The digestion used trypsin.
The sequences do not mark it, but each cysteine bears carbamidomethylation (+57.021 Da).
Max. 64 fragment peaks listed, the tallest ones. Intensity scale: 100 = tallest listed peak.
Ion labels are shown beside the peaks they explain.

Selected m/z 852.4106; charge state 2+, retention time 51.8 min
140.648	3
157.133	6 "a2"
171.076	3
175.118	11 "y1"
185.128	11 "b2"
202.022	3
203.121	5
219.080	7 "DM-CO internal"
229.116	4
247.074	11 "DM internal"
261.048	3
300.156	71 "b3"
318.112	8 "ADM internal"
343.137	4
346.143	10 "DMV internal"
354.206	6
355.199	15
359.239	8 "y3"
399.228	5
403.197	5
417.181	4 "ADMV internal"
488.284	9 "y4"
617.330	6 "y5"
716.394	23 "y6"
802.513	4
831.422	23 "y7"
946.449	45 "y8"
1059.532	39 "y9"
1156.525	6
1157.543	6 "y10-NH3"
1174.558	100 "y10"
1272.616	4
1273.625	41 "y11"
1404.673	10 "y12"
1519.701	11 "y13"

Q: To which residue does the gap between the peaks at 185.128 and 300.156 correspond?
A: The interval measures 115.028 and matches aspartate (D), residue mass 115.027.

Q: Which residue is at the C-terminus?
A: Arginine (R)

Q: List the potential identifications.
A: LADMVDIDDVEEALR
Conf.: high